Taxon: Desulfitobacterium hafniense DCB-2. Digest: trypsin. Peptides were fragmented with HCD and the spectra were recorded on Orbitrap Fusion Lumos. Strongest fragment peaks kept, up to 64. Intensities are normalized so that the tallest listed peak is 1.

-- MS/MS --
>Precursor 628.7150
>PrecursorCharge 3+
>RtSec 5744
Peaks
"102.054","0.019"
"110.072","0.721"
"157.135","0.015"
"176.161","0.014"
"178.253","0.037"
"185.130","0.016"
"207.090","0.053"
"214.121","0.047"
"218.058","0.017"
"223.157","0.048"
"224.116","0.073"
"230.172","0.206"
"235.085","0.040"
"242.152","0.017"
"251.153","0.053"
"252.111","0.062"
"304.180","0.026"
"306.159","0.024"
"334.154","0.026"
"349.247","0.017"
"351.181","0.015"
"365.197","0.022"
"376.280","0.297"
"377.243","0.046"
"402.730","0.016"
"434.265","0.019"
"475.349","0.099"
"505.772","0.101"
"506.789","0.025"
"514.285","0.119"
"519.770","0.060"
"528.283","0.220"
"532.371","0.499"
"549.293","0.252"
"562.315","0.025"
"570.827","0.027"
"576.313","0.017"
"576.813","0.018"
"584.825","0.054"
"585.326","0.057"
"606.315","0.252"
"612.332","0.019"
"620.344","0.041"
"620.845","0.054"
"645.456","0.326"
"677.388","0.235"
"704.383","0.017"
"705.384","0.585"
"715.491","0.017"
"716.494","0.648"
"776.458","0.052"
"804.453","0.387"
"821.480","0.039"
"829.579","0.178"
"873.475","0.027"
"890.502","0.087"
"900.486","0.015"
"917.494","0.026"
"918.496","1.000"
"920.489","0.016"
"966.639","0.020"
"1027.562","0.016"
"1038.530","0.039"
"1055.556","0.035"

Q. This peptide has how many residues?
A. Length: 14 residues.

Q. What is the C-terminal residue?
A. Lysine, symbol K.

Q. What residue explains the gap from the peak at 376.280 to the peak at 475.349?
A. The step is 99.069; valine (V) has residue mass 99.068 and matches it.

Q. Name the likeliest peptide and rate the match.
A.
* (tmt)-FGDGVVNHLALGVK(tmt)	very high

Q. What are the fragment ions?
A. 110.072 [immonium H] | 157.135 [internal LA-CO] | 185.130 [internal LA] | 214.121 [internal VN] | 223.157 [internal HL-CO] | 224.116 [internal NH-CO] | 230.172 [intact tag] | 242.152 [internal ALG] | 251.153 [internal HL] | 252.111 [internal NH] | 349.247 [a1] | 351.181 [internal VNH] | 365.197 [internal NHL] | 376.280 [y1] | 377.243 [b1] | 434.265 [b2] | 475.349 [y2] | 519.770 [b8-NH3++] | 528.283 [b8++] | 532.371 [y3] | 549.293 [b3] | 576.313 [b9-NH3++] | 576.813 [b9-NH3++ isotope] | 584.825 [b9++] | 585.326 [b9++ isotope] | 606.315 [b4] | 620.344 [b10++] | 620.845 [b10++ isotope] | 645.456 [y4] | 677.388 [a5] | 705.384 [b5] | 716.494 [y5] | 776.458 [a6] | 804.453 [b6] | 829.579 [y6] | 890.502 [a7] | 900.486 [b7-H2O] | 918.496 [b7] | 966.639 [y7] | 1027.562 [a8] | 1038.530 [b8-NH3] | 1055.556 [b8]

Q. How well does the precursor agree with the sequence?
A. Expected m/z 628.7084; deviation +10.4 ppm.

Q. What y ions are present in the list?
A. y1, y2, y3, y4, y5, y6 and y7.

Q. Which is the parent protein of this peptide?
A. Glyoxalase/bleomycin resistance protein/dioxygenase (Dhaf_1334, B8G272), residues 67 to 80.

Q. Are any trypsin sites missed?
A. The peptide contains none.